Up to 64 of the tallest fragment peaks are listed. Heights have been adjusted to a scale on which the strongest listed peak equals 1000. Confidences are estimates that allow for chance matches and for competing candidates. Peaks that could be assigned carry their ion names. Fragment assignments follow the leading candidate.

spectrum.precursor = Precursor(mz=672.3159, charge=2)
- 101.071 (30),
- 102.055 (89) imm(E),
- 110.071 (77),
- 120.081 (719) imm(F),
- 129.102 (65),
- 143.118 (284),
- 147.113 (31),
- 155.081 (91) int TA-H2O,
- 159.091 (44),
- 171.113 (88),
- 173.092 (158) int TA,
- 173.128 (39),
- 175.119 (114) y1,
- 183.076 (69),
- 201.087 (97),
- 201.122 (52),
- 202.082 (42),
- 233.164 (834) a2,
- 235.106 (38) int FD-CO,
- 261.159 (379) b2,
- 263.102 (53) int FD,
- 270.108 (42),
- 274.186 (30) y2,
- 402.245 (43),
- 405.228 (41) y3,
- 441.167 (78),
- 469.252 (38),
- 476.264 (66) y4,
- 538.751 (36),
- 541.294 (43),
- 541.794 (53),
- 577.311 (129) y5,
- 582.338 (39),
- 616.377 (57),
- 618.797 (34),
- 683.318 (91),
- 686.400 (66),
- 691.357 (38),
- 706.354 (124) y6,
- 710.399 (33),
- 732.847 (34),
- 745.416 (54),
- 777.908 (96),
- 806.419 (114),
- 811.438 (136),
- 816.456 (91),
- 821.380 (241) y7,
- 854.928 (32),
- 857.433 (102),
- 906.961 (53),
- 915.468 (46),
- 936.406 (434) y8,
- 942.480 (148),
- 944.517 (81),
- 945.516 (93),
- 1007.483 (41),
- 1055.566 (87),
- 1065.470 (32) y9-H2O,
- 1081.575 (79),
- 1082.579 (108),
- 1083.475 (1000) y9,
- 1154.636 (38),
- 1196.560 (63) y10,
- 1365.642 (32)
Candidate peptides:
#1 FLFDDETAMVR, 99%
PTMs: none
Molecular formula: C60H90N14O19S
Monoisotopic mass: 1342.6227 Da
Mass error: -4.1 ppm
Intensity explained: 60%
Precursor neutral mass: 1342.617 Da
Probable co-eluting peptide: GIPTDIHTGEGVSAAEVIMTQLHAGGK (4+), giving 147.113 is y1, 171.113 is b2, 469.252 is y5, 582.338 is y6, 811.438 is y8, 942.480 is y9, 1055.566 is y10, 1154.636 is y11

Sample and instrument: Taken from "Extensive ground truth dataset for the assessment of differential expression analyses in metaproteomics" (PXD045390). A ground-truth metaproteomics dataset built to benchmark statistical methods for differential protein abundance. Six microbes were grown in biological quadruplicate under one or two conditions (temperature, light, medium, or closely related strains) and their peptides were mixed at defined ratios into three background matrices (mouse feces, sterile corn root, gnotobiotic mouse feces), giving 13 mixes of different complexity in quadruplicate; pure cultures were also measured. For digestion, trypsin was used. The peptide ions were fragmented by HCD; the mass spectrometer was Orbitrap Exploris 480.